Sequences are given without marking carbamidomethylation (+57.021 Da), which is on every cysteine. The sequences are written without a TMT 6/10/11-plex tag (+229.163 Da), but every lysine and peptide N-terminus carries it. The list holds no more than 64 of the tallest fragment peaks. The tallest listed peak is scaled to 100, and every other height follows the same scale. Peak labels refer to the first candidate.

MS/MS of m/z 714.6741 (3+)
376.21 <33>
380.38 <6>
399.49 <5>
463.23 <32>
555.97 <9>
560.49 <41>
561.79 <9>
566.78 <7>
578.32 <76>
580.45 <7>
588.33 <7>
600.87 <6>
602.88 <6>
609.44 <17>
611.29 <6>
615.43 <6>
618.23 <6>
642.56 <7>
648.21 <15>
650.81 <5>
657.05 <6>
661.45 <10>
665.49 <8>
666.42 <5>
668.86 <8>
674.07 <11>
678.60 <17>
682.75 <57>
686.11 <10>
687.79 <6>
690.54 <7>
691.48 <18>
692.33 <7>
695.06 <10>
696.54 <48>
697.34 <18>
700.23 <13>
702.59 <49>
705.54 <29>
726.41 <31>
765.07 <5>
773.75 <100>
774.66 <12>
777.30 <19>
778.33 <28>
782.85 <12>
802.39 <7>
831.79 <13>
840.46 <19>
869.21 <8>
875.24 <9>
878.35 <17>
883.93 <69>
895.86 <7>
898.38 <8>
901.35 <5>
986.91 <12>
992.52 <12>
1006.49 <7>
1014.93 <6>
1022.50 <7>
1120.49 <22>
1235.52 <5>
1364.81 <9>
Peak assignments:
y1: 376.21
y2: 463.23
y3: 578.32
y4: 691.48
y5: 778.33
y7: 1022.50
b4: 648.21
b5: 777.30
b6: 878.35
b7: 992.52
b8: 1120.49
b8^2+: 560.49
b9: 1235.52
b9^2+: 618.23
b10^2+: 682.75
b11^2+: 726.41
b12^2+: 782.85
b13^2+: 840.46
b14^2+: 883.93
y8-H2O^2+: 566.78
b9-H2O^2+: 609.44
b12-H2O^2+: 773.75
b13-H2O^2+ or b13-NH3^2+: 831.79
y4 iso1: 692.33
Suggested sequence: SSDEETNQDESLDSK 99%
Mods: only the fixed ones; Molecular formula: C80[13C]8H142N20[15N]2O39; Precursor error: -0.4 ppm; Explained intensity: 61%; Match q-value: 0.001; Precursor neutral mass: 2141.000 Da; Specificity: one end was not made by the enzyme; Order taken from the database: S1-E4

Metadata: This sample is of Rattus norvegicus origin. Conditions of this sample: strain: Han Wistar (RjHan:WI); time: 12 weeks on diet; diet: CDAA and CSAA animals mixed in one TMT plex. Protein digestion was performed with trypsin. Fragmentation: CID; instrument: Orbitrap Fusion Lumos. Fragment masses are of low resolution, good to about 0.5 m/z.